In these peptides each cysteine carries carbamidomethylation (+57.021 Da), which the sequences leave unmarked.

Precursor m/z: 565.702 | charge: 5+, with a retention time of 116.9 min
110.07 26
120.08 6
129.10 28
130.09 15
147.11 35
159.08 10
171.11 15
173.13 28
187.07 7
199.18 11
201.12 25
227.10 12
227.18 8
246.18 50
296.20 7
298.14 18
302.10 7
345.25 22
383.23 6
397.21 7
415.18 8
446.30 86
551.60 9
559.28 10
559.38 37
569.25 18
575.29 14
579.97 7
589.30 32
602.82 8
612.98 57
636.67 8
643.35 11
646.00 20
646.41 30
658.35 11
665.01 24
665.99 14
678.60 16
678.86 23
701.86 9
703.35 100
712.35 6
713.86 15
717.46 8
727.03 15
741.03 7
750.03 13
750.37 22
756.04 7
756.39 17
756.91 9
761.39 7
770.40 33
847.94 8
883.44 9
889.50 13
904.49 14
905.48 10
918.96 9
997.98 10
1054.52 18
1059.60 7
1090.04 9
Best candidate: IGQ[Deamidated]DYKGRVSVPTHPEAVGDASLTVVK, probability 95%
Theoretical neutral mass: 2823.4767 Da; Cleavages seen: 15 of 26; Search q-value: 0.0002; Source protein: Versican core protein (VCAN, P13611); Residues: 93-119; Protein's organism: Homo sapiens; Residues whose order the peaks leave open: I1-G2, Q3-D4, Y5-V11, P12-H14, P15-E16
Interpreted peaks: 703.35 b20^3+, 446.30 y4, 612.98 b17^3+, 246.18 y2, 559.38 y5, 147.11 y1, 770.40 b14^2+, 589.30 b16^3+, 646.41 y6, 173.13 y3^2+, 129.10 y1-18, 110.07 imm. H, 201.12 SL internal, 665.01 b19^3+, 345.25 y3, 646.00 b18^3+, 298.14 PEA internal, 1054.52 b20^2+, 569.25 PEAVGD internal, 130.09 y1-17, 171.11 b2, 727.03 b21^3+, 889.50 y9, 227.10 PE internal, 643.35 y13^2+, 159.08 AS internal, 1090.04 b21^2+, 918.96 b17^2+, 883.44 b16^2+, 415.18 b4, 602.82 b11^2+, 1059.60 y11, 302.10 GQ[Deamidated]D internal, 756.04 b22^3+, 187.07 GQ[Deamidated] internal, 397.21 PEAV internal, 761.39 b14-18^2+, 383.23 VSVP internal

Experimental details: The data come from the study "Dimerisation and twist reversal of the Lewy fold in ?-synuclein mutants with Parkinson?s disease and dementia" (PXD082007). Material from Homo sapiens was analysed. Sample details: material: brain; extract: sarkosyl-insoluble fraction; method: label-free LC-MS/MS, Q Exactive Plus. enzyme=trypsin. Acquired with HCD fragmentation.